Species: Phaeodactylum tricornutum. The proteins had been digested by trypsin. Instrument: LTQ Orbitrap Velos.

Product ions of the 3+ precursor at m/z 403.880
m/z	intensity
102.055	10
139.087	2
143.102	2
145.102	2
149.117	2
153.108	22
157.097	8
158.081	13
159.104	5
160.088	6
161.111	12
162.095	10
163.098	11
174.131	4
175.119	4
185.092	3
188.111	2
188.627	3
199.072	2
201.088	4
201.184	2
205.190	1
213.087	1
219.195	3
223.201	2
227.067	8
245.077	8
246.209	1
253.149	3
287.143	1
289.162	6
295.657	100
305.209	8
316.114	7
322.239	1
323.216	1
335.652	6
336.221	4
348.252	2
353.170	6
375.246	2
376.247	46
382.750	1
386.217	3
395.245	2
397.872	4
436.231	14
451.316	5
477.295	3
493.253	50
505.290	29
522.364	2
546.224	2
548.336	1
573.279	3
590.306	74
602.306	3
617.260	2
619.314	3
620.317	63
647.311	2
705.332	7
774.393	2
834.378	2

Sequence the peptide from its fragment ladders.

For precursor m/z 403.880 and charge 3+: neutral mass 1208.618 Da.

We read the y series from the C-terminus, starting from water plus a proton (19.018):
y1 175.119: +156.101 = R
y2 289.162: +114.043 = N
y3 436.231: +147.069 = F
y4 493.253: +57.022 = G
y5 590.306: +97.053 = P
y6 705.332: +115.026 = D
y7 834.378: +129.046 = E
From the final y ion to the whole peptide (MH+): 375.25 = A with the terminal +304.21

b ladder as read from the N-terminus, with a proton (1.007) as the base:
b1 376.247: +375.240 = A with the terminal +304.21
b2 505.290: +129.043 = E
b3 620.317: +115.027 = D
b5 774.393: +154.076 = a gap that may be G + P (this step gives no order)
Gap from the last b ion to MH+ - H2O: 417.22 = a gap (residues unknown)

The matched peptide is (itraq8)-AEDPGFNR, calculated mass 1208.609 Da.

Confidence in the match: probable
What each peak is: 102.055: imm. E | 175.119: y1 | 185.092: internal DP-CO | 213.087: internal DP | 227.067: internal ED-H2O | 245.077: internal ED | 287.143: y5-NH3 2+ | 289.162: y2 | 295.657: y5 2+ | 348.252: a1 | 353.170: y6 2+ | 376.247: b1 | 397.872: precursor-H2O 3+ | 436.231: y3 | 477.295: a2 | 493.253: y4 | 505.290: b2 | 573.279: y5-NH3 | 590.306: y5 | 602.306: b3-H2O | 620.317: b3 | 705.332: y6 | 774.393: b5 | 834.378: y7